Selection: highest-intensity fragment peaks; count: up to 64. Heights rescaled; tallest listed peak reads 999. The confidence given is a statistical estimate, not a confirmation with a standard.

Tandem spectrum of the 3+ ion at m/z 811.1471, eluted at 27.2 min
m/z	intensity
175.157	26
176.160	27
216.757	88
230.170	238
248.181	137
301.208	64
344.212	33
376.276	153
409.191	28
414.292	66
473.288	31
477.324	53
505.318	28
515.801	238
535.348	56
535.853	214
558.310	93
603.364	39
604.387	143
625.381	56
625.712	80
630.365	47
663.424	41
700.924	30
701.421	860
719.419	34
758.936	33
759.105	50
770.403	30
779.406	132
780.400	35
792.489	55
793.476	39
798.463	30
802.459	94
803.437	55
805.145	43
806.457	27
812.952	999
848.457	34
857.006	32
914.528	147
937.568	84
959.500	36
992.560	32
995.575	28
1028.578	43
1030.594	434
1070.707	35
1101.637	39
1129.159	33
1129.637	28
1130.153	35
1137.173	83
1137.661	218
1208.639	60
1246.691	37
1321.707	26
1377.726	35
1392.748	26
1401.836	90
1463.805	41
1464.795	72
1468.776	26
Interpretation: (tmt)-NVDK(tmt)DPVK(tmt)EDVEK(tmt)
Probability: 99%
Other contenders: -
PTMs: a TMT 6/10/11-plex tag on the N-terminus, a TMT 6/10/11-plex tag on K4, a TMT 6/10/11-plex tag on K8 and a TMT 6/10/11-plex tag on K13
Chemical formula: C96[13C]16H187N21[15N]4O33
Precursor error: +2.2 ppm
Intensity explained: 48%
Bonds covered: 10 of 12
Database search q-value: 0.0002
Observed mass: 2430.419 Da
Order not fixed by the main ion series: V2-D3, P6-V7
Peaks accounted for:
  230.170 whole tag
  344.212 b1
  376.276 y1
  505.318 y2
  515.801 b5++
  558.310 b3
  603.364 y6++
  604.387 y3
  625.381 y10+++
  625.712 y10+++ iso1
  701.421 y8++
  719.419 y4
  758.936 y9++
  792.489 b8++
  805.145 precursor-H2O+++
  848.457 y5
  857.006 b9++
  914.528 b10++
  937.568 y10++
  1028.578 b12++
  1030.594 b5
  1401.836 y8

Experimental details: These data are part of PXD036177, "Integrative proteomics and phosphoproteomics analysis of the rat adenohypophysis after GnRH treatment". Biological source: Rattus norvegicus. Sample details: material: adenohypophysis; multiplexed conditions: negative control and GnRH (gonadorelin) treated. Proteins were subjected to digestion with trypsin. Note that the data were acquired on Q Exactive HF with HCD fragmentation.